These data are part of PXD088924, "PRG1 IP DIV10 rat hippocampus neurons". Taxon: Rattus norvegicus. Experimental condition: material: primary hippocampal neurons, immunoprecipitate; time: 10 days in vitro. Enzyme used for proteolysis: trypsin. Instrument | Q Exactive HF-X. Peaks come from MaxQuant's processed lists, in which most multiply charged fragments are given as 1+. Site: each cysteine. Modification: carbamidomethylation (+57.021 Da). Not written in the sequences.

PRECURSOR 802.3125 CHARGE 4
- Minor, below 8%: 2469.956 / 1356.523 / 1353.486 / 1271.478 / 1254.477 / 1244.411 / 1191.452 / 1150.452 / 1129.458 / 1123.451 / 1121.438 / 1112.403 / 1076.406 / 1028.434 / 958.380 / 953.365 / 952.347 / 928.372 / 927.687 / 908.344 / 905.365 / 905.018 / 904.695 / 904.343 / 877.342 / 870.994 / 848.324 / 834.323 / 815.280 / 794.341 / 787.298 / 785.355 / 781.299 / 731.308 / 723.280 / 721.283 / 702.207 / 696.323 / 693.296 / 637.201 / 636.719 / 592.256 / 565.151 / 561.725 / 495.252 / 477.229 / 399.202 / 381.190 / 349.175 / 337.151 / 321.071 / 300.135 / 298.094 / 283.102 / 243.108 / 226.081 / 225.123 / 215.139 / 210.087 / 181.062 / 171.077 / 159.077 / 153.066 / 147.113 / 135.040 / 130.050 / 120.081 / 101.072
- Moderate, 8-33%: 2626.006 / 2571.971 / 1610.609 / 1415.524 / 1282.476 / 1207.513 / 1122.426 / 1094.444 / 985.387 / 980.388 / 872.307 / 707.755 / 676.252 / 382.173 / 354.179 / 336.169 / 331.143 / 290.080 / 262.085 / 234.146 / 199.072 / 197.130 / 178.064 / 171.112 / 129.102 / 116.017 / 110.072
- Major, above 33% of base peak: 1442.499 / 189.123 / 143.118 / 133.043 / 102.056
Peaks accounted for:
y2 +LG 189.123
b2 +AV 171.112
b3 +C 331.143
b7 872.307
b8 +I 985.387
b9 +H 1122.426
b9^2 561.725
b10 +C 1282.476
b11 +C 1442.499
b13 +PA 1610.609
b14^2 +G 834.323
b20 2469.956
b23-NH3^2 1356.523
a2 143.118
a9 1094.444
a10 1254.477
immonium Q 101.072
immonium E 102.056
immonium H 110.072
immonium F 120.081
immonium C(cam) 133.043
Rank 1: AVCCEDHIHCCPAGFQCHTETGTCELG
Est. probability: 90%
Next best: none
Modified residues: only the fixed ones | Monoisotopic mass: 3205.2239 Da | Explained intensity: 50% | Bonds covered: 11 of 26 | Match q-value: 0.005 | Source protein: Progranulin (Grn, P23785) | Location: 309-335 | Species: Rattus norvegicus